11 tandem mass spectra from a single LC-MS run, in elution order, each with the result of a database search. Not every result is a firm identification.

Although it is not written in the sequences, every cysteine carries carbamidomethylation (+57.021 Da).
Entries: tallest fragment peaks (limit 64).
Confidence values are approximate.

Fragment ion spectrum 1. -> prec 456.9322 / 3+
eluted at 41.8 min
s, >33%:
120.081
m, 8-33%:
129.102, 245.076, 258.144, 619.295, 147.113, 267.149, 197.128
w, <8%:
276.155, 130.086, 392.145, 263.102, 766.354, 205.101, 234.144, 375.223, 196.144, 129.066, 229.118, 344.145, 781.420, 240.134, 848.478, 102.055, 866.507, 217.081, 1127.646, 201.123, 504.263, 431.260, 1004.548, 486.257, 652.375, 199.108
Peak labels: 129.10 (y1-H2O) | 147.11 (y1) | 130.09 (y1-NH3) | 234.14 (y2) | 848.48 (b7-H2O) | 102.06 (imm. E) | 1127.65 (y10) | 1004.55 (b9-H2O)
Matches:
1) QIEIRPEVGISK, 0.90
Bond coverage: 3 of 11
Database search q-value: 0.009
Source protein: Adenosine deaminase domain-containing protein (HMPREF9195_00683, A0AA87NSR2)
Measured neutral mass: 1367.775 Da

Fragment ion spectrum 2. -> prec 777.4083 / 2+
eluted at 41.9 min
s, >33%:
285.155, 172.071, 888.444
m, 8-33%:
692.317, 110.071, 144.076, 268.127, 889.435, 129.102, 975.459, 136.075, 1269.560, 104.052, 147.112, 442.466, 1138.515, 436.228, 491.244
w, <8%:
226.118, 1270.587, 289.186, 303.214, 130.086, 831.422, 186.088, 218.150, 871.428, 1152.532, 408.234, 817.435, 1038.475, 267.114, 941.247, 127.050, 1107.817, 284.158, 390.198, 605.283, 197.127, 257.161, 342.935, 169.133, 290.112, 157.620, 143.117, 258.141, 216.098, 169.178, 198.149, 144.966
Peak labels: 110.07 (imm. H) | 129.10 (y1-H2O) | 104.05 (imm. M) | 147.11 (y1) | 436.23 (b4) | 289.19 (y3) | 130.09 (y1-NH3) | 186.09 (b2) | 218.15 (y2) | 1152.53 (b11) | 408.23 (a4) | 817.44 (y8)
Matches:
1) ANIHMGITAENIAAK, 0.99
Bond coverage: 7 of 14
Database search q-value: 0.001
Source protein: Acetyl-CoA C-acetyltransferase (HMPREF9195_01621, A0AA87TEM2)
Measured neutral mass: 1552.802 Da

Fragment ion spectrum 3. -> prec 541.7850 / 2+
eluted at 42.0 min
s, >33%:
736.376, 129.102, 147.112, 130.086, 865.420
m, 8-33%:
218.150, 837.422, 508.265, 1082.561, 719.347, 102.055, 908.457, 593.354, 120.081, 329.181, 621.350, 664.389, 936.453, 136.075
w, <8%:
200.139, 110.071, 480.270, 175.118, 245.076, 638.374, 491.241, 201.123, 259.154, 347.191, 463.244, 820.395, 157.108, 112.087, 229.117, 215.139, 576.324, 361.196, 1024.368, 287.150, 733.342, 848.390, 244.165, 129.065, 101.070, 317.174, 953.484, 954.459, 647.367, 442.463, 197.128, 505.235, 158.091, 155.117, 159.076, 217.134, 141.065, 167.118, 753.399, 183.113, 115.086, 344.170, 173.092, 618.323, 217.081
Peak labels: 736.38 (b6) | 129.10 (y1-H2O) | 147.11 (y1) | 130.09 (y1-NH3) | 865.42 (b7) | 218.15 (y2) | 837.42 (a7) | 508.27 (b4) | 1082.56 (precursor) | 719.35 (b6-NH3) | 102.06 (imm. E) | 908.46 (y8-H2O) | 593.35 (a5) | 120.08 (imm. F) | 329.18 (y3-H2O) | 621.35 (b5) | 936.45 (b8) | 200.14 (y2-H2O) | 480.27 (a4) | 245.08 (internal DE) | 491.24 (b4-NH3) | 201.12 (y2-NH3) | 347.19 (y3) | 112.09 (imm. R-NH3) | 229.12 (internal ID) | 361.20 (b3) | 287.15 (b2-NH3) | 848.39 (b7-NH3) | 344.17 (b3-NH3) | 217.08 (internal DE-CO)
Matches:
1) RFGFIDEAK, 0.99
Bond coverage: 6 of 8
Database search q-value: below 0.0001
Source protein: Alcohol dehydrogenase iron-type/glycerol dehydrogenase GldA domain-containing protein (HMPREF9195_01532, A0AA87TG55)
Measured neutral mass: 1081.555 Da

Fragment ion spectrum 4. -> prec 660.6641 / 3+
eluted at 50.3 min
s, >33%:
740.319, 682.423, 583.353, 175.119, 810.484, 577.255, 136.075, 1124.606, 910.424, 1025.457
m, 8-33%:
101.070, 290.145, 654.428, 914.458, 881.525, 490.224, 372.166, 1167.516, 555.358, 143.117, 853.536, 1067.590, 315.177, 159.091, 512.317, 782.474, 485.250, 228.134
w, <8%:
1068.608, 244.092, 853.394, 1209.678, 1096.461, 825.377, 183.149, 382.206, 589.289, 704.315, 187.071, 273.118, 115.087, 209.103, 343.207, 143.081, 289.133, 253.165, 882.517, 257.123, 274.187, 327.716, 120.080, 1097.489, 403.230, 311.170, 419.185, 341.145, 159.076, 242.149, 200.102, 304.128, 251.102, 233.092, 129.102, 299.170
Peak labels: 175.12 (y1) | 136.08 (imm. Y) | 101.07 (imm. Q) | 914.46 (y8) | 372.17 (b3) | 485.25 (b4) | 825.38 (b7) | 589.29 (y5) | 704.32 (y6) | 209.10 (b2) | 274.19 (y2) | 403.23 (y3)
Matches:
1) AHYIPDQIQPIDADEVR, 0.99
Bond coverage: 10 of 16
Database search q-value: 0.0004
Source protein: Protein-export membrane protein SecF (secF, A0AA87NSH6)
Measured neutral mass: 1978.970 Da

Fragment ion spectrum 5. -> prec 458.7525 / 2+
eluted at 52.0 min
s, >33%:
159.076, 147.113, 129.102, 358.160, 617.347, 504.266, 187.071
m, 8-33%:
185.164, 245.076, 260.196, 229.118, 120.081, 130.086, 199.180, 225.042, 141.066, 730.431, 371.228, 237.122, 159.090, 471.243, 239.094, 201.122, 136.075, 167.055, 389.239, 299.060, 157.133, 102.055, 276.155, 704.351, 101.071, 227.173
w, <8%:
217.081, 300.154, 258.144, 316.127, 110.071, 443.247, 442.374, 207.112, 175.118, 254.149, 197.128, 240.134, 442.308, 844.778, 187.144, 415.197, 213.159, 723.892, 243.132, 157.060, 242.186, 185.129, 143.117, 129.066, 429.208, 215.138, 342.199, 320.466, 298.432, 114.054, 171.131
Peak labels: 159.08 (a2) | 147.11 (y1) | 129.10 (y1-H2O) | 358.16 (internal IDE) | 617.35 (y5) | 504.27 (y4) | 187.07 (b2) | 260.20 (y2) | 130.09 (y1-NH3) | 730.43 (y6) | 371.23 (y3-H2O) | 471.24 (internal LIDE) | 389.24 (y3) | 102.06 (imm. E) | 300.15 (b3) | 242.19 (y2-H2O) | 342.20 (internal LID)
Matches:
1) DALIDEIK, 0.99
Bond coverage: 6 of 7
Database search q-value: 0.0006
Source protein: 5'-Nucleotidase C-terminal domain-containing protein (HMPREF9195_01411, A0AA87NRB0)
Measured neutral mass: 915.490 Da

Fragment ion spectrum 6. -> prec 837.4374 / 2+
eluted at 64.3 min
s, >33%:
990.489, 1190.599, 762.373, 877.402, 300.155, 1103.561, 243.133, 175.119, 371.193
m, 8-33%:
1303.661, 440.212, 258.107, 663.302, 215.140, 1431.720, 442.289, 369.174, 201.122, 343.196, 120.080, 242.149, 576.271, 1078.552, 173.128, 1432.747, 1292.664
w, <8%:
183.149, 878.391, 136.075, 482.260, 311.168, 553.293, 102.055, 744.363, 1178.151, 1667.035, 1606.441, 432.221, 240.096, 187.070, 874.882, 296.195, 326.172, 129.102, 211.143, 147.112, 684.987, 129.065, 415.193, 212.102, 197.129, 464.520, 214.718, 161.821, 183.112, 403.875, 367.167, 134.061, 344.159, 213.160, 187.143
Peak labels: 990.49 (y10) | 1190.60 (y12) | 762.37 (y8) | 877.40 (y9) | 300.16 (b3) | 1103.56 (y11) | 243.13 (b2) | 175.12 (y1) | 371.19 (b4) | 1303.66 (y13) | 258.11 (internal EGA) | 663.30 (y7) | 215.14 (a2) | 1431.72 (y15) | 201.12 (internal LS) | 343.20 (a4) | 242.15 (internal GAL) | 576.27 (y6) | 173.13 (internal LS-CO) | 553.29 (b6-H2O) | 102.06 (imm. E) | 744.36 (y8-H2O) | 432.22 (y4) | 240.10 (internal EGA-H2O) | 187.07 (internal EG) | 129.07 (internal GA) | 415.19 (y4-NH3) | 183.11 (internal LS-H2O) | 344.16 (y3-NH3)
Matches:
1) IEGALSILDVSGSAGER, 0.99
Bond coverage: 12 of 16
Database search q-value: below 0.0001
Source protein: Uncharacterized protein (HMPREF9195_00178, A0AA87TG26)
Measured neutral mass: 1672.860 Da

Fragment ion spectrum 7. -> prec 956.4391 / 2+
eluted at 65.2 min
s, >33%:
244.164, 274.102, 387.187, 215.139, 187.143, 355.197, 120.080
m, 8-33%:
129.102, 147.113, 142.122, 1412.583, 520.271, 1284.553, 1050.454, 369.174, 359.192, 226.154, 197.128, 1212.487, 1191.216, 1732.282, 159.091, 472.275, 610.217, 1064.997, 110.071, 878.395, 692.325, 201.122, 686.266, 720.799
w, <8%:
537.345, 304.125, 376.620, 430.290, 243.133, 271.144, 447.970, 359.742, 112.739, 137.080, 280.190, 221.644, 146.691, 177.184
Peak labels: 244.16 (y2) | 274.10 (internal TGD) | 387.19 (b4) | 215.14 (b2) | 187.14 (a2) | 355.20 (y3-H2O) | 120.08 (imm. F) | 129.10 (y1-H2O) | 147.11 (y1) | 520.27 (y4) | 369.17 (b4-H2O) | 359.19 (a4) | 226.15 (y2-H2O) | 197.13 (b2-H2O) | 159.09 (imm. W) | 878.40 (y7) | 692.33 (y6) | 243.13 (internal IE)
Matches:
1) LTGDIEAYNGWGDFEPK, 0.90
Bond coverage: 7 of 16
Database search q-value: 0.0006
Source protein: V-type ATP synthase subunit I (HMPREF9195_00226, A0AA87TFG3)
Measured neutral mass: 1910.864 Da

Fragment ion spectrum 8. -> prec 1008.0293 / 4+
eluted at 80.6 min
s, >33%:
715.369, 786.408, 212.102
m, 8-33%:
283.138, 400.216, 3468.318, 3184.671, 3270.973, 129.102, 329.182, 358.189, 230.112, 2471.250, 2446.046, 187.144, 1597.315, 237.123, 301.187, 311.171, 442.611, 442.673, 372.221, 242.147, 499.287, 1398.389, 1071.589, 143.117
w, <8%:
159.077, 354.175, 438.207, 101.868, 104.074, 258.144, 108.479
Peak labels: 715.37 (y7) | 786.41 (y8) | 212.10 (b3-H2O) | 283.14 (internal PAN) | 400.22 (b5) | 129.10 (y1-H2O) | 329.18 (b4) | 358.19 (y7++) | 230.11 (b3) | 301.19 (a4) | 311.17 (b4-H2O) | 372.22 (a5) | 242.15 (internal QL) | 499.29 (b6) | 1071.59 (y11) | 159.08 (b2) | 354.18 (internal APAN) | 258.14 (internal EK)
Matches:
1) ASAVAVIDVMLDKTELTLEEEKTEQLTATIAPANATNK, 0.60
Measured neutral mass: 4028.088 Da

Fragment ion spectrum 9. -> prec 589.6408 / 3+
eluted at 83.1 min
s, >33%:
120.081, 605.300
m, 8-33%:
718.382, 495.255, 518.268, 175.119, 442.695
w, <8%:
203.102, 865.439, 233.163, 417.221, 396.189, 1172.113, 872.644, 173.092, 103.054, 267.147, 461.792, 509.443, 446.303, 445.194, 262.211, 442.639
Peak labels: 120.08 (imm. F) | 605.30 (y6) | 718.38 (y7) | 495.26 (b5-H2O) | 518.27 (y5) | 175.12 (y1) | 417.22 (y4) | 396.19 (b4-H2O)
Matches:
1) EGLNVIEFFISTNGAR, 0.90
Bond coverage: 5 of 15
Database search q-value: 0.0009
Measured neutral mass: 1765.901 Da

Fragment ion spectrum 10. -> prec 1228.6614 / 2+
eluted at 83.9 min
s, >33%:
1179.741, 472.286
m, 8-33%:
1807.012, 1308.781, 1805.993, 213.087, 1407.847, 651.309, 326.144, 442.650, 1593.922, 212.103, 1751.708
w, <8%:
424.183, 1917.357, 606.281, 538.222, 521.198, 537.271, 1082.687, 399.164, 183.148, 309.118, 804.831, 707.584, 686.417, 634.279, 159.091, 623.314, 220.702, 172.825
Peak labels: 1179.74 (y11) | 472.29 (y4) | 1308.78 (y12) | 1805.99 (y16) | 213.09 (internal PD) | 1407.85 (y13) | 651.31 (b6) | 326.14 (internal PNN) | 1593.92 (y14) | 212.10 (internal PN) | 424.18 (internal PDPN) | 538.22 (internal PDPNN) | 537.27 (b5) | 1082.69 (y10) | 399.16 (internal PDW) | 183.15 (a2) | 686.42 (y6) | 634.28 (b6-NH3) | 159.09 (imm. W) | 623.31 (a6)
Matches:
1) LPDPNNPDWVEPGIILTIPSLR, 0.90
Bond coverage: 9 of 21
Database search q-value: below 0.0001
Source protein: DUF4398 domain-containing protein (HMPREF9195_01441, A0AA87NM54)
Measured neutral mass: 2455.308 Da

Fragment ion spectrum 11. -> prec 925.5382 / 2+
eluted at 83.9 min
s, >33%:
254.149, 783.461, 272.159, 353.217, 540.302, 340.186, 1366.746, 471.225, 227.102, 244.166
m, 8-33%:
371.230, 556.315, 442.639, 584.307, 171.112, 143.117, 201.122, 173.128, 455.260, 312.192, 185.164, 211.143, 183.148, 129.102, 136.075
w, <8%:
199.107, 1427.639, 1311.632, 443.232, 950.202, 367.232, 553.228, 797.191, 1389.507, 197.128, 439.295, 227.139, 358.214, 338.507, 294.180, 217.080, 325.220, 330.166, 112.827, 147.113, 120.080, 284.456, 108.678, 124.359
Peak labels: 254.15 (b3-H2O) | 783.46 (y7) | 272.16 (b3) | 353.22 (b4-H2O) | 540.30 (internal PLTID) | 340.19 (internal LPE) | 1366.75 (y12) | 471.23 (internal PEIM) | 227.10 (internal PE) | 244.17 (y2) | 371.23 (b4) | 584.31 (internal PEIMI) | 171.11 (b2) | 143.12 (a2) | 201.12 (internal TV) | 173.13 (internal TV-CO) | 312.19 (internal PLT) | 211.14 (internal LP) | 183.15 (internal LP-CO) | 129.10 (y1-H2O) | 199.11 (internal PE-CO) | 227.14 (y2-NH3) | 358.21 (internal IMI) | 294.18 (internal PLT-H2O) | 330.17 (internal TID) | 147.11 (y1)
Matches:
1) GITVLPEIMIPLTIDPK, 0.90
Bond coverage: 7 of 16
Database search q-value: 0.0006
Source protein: Pyruvate, phosphate dikinase (HMPREF9195_01459, A0AA87NQM2)
Measured neutral mass: 1849.062 Da

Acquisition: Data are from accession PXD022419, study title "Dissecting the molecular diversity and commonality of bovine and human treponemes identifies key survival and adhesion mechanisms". Sample conditions: material: cell pellet. Digestion enzyme: trypsin. The mass spectrometer used for acquisition was Q Exactive.